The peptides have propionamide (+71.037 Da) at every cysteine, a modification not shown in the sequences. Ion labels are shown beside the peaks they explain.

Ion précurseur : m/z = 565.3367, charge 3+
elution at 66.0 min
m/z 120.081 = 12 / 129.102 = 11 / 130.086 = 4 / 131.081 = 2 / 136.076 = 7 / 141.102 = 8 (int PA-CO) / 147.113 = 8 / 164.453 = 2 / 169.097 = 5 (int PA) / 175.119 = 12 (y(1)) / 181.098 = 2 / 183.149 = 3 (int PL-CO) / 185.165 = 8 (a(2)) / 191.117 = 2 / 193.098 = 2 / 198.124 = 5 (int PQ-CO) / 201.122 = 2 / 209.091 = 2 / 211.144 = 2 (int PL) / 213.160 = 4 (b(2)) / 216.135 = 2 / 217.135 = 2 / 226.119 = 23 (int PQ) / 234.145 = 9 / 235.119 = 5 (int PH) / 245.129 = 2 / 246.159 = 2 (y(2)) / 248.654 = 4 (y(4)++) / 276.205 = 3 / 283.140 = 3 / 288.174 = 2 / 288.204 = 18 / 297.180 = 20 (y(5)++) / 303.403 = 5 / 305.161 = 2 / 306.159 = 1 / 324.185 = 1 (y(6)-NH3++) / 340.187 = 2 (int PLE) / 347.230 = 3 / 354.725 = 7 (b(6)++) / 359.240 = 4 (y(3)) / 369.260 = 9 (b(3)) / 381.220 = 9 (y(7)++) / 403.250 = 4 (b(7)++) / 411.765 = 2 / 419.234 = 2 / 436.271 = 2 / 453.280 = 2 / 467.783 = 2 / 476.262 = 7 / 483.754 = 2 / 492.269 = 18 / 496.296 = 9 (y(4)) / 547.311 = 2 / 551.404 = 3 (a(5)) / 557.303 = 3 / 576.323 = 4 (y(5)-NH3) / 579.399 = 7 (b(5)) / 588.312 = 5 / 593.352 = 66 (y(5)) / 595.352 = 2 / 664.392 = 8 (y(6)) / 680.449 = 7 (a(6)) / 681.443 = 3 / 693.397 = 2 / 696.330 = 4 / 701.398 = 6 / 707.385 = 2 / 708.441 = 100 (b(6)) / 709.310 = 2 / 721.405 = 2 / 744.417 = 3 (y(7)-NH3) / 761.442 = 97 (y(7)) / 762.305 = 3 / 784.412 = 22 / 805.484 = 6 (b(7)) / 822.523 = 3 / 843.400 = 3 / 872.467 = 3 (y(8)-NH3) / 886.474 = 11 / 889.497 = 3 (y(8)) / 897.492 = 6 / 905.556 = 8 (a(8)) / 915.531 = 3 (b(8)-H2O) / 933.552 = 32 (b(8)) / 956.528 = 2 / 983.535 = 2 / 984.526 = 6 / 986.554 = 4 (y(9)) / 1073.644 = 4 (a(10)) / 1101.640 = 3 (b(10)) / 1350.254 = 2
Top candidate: VIRPLEPQPAPHLAR
Conf.: almost certain
Modifications: none; Calculated monoisotopic mass: 1692.9788 Da; Error: +5.6 ppm; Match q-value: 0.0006; Taxon: Homo sapiens; Peptide ends: one end was not made by the enzyme; Order not fixed by the main ion series: V1-I2, P4-L5

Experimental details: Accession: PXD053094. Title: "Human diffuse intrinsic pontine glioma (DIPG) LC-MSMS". Organism(s): Homo sapiens. Experimental condition: material: anti-Flag immunoprecipitate from whole-cell lysate; extract: Flag affinity pull-down, SDS-PAGE gel bands. Protease used: trypsin. The instrument in this experiment was Q Exactive HF; ions were fragmented by HCD.